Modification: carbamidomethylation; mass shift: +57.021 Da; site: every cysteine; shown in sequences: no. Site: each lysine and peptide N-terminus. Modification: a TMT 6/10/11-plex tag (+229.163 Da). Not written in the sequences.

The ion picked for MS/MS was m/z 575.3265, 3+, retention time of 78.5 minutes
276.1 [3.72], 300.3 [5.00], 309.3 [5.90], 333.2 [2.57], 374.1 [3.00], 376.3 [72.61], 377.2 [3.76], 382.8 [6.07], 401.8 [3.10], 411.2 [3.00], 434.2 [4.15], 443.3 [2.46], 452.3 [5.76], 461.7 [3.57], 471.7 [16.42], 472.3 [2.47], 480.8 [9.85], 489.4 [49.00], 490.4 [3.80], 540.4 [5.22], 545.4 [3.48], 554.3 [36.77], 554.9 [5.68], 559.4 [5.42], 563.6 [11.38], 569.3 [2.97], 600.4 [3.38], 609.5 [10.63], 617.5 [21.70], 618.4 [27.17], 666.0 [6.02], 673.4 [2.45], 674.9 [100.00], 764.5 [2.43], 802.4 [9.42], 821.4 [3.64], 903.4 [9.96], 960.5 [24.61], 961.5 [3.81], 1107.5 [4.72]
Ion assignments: 376.3 (y1), 489.4 (y2), 617.5 (y3), 309.3 (y3^2+), 764.5 (y4), 382.8 (y4^2+), 821.4 (y5), 411.2 (y5^2+), 461.7 (y6^2+), 559.4 (b3), 673.4 (b4), 802.4 (b5), 401.8 (b5^2+), 903.4 (b6), 452.3 (b6^2+), 960.5 (b7), 480.8 (b7^2+), 1107.5 (b8), 554.3 (b8^2+), 618.4 (b9^2+), 674.9 (b10^2+), 600.4 (y3-NH3), 471.7 (b7-H2O^2+), 545.4 (b8-H2O^2+), 609.5 (b9-H2O^2+), 666.0 (b10-H2O^2+), 377.2 (y1 M+1), 490.4 (y2 M+1), 961.5 (b7 M+1)
Top hit: ETVNETGFQLK
Posterior probability: 99%
Runners-up: none
Modified residues: only the fixed ones
Mass error: +1.1 ppm
Explained intensity: 90%
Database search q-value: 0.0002
Protein: Sorting nexin-4 (SNX4, O95219)
Protein's organism: Homo sapiens
Precursor neutral mass: 1722.958 Da
Order taken from the database: E1-V3

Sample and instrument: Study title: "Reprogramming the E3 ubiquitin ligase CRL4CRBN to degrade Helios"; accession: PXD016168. The sample is from Homo sapiens. The sample: run type: fraction series; strain: Jurkat; material: cells; health: T-cell acute lymphoblastic leukemia cell line; time: 4 hours; tmt channels: vehicle (DMSO) x3, ALV1 1 µM, ALV2 1 µM; fraction: 4. The digest was prepared with trypsin. Fragmentation was carried out by CID, with Orbitrap Fusion Lumos as the instrument. Fragment m/z values are accurate only to about 0.5.